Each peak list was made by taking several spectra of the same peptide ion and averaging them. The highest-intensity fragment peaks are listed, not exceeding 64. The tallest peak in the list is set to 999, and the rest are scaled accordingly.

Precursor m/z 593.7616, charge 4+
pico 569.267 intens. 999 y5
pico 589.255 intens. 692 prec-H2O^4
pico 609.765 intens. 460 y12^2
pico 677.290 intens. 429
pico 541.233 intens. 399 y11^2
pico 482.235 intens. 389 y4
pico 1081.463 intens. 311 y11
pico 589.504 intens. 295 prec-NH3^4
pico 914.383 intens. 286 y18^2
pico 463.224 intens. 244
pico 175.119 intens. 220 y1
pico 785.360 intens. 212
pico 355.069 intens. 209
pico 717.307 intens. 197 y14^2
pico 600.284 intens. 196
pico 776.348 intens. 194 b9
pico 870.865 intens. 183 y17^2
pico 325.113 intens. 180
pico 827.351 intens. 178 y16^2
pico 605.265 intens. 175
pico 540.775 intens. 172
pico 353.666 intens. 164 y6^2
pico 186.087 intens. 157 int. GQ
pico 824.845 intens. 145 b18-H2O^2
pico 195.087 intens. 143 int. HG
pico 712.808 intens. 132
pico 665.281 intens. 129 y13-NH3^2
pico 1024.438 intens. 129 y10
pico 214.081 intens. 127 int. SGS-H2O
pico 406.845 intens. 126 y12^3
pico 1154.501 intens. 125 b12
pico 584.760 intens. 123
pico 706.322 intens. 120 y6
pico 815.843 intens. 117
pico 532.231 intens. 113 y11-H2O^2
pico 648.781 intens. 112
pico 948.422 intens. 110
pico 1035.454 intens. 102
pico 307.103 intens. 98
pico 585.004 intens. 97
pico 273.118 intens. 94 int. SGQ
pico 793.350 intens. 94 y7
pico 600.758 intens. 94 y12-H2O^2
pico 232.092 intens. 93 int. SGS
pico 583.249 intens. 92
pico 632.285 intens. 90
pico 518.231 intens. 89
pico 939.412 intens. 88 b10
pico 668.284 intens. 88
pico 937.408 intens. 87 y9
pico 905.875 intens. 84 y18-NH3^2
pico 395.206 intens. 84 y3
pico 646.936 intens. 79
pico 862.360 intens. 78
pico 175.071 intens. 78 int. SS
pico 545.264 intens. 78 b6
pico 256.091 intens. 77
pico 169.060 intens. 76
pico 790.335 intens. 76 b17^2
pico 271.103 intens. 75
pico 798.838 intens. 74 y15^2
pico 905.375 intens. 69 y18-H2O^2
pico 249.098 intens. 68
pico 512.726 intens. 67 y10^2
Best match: KSGSGQSSGYSQHGSGSSHSSGYR
Probability correct: 0.99
Alternative assignments: n/a
Modified residues: none
Calculated mass: 2371.0173 Da
Explained intensity: 68%
Cleavages seen: 15 of 23
Source protein: Hornerin (HRNR, Q86YZ3)
Position in protein: 704-727
Protein's organism: Homo sapiens

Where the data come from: Sample origin: Homo sapiens. These are HCD spectra.